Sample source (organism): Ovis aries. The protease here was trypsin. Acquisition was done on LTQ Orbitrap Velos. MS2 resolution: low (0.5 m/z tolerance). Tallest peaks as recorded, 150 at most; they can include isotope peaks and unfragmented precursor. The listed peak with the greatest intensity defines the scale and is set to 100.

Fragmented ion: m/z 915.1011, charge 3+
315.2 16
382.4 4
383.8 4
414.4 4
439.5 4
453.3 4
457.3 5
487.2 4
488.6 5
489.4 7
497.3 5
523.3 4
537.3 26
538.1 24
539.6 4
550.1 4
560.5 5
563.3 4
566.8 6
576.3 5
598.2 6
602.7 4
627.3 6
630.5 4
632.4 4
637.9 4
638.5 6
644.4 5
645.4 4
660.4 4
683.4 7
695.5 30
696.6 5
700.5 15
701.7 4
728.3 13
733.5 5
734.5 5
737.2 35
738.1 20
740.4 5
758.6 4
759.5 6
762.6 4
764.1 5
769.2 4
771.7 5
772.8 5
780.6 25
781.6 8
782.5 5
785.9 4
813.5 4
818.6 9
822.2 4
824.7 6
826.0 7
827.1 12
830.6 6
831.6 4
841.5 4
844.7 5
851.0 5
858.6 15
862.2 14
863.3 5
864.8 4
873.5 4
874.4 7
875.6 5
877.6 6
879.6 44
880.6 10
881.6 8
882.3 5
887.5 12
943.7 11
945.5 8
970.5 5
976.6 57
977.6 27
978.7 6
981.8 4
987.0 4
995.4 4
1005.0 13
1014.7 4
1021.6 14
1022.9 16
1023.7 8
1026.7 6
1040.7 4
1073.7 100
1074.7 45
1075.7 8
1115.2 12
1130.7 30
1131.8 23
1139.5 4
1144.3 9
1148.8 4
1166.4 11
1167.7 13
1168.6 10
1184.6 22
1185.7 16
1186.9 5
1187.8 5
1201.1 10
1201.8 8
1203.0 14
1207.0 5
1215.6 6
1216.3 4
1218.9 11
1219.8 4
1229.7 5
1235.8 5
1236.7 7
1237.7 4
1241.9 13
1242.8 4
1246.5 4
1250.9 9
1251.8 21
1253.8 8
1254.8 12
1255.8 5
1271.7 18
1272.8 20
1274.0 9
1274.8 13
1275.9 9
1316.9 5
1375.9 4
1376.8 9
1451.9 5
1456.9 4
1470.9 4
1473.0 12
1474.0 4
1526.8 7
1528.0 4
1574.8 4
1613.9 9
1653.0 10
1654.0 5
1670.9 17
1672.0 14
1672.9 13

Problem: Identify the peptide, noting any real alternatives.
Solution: VDKNNEGTYYSPTGSGPPPSGSHVAPK [99%]

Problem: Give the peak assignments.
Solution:
315.2  y3
414.4  y4
457.3  b4
537.3  y11^2+
638.5  y6
683.4  b6-NH3
695.5  y7
696.6  y7 isotope
700.5  b6
737.2  y16^2+
740.4  b7-NH3
764.1  b14^2+
780.6  y17^2+
827.1  b16-H2O^2+
841.5  b8-NH3
858.6  b8
862.2  y18^2+
879.6  y9
880.6  y9 isotope
943.7  y19^2+
976.6  y10
977.6  y10 isotope
1021.6  b9
1022.9  y21^2+
1073.7  y11
1074.7  y11 isotope
1130.7  y12
1131.8  y12 isotope
1144.3  y23^2+
1167.7  b10-NH3
1168.6  b10-NH3 isotope
1184.6  b10
1185.7  b10 isotope
1201.1  y24^2+
1241.9  b25-H2O^2+
1250.9  b25^2+
1271.7  b11
1274.8  y14
1275.9  y14 isotope
1526.8  b14
1528.0  b14 isotope
1613.9  b15
1670.9  b16
1672.0  b16 isotope